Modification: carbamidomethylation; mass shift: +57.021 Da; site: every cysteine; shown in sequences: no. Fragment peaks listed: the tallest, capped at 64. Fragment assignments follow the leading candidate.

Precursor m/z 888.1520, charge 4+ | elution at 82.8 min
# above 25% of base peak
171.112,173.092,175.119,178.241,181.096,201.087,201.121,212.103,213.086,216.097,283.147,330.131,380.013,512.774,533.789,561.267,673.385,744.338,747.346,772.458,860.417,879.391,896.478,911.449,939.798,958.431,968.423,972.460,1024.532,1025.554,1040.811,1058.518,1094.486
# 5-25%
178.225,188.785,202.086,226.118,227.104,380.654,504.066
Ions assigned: 673.385 is y7 | 772.458 is y8 +V | 1024.532 is y10 +HD | 512.774 is y10²⁺ | 896.478 is y17²⁺ | 972.460 is y27³⁺ | 201.087 is b2 +AE | 330.131 is b3 +E | 173.092 is a2 | 212.103 is int. GPG
Peptide: AEETGM[Oxidation]SSEDDGLPRS[Phospho]PPEMSLLHDVGPGTTIK (30%); or AEETGM[Oxidation]S[Phospho]SEDDGLPRSPPEMSLLHDVGPGTTIK (10%); or AEETGM[Oxidation]SS[Phospho]EDDGLPRSPPEMSLLHDVGPGTTIK (10%)
Positional isomers that this scan does not fully resolve.

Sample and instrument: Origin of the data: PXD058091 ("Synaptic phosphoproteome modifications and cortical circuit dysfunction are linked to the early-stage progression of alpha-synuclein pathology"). The biological source of the sample is Mus musculus. Conditions of this sample: strain: C57; material: sensorimotor cortex homogenate; treatment: alpha-synuclein preformed fibrils; time: 3 months post-injection; extract: phosphopeptide enrichment (PolyMAC). Enzyme: trypsin. Which instrument and fragmentation? Orbitrap Fusion Lumos and HCD.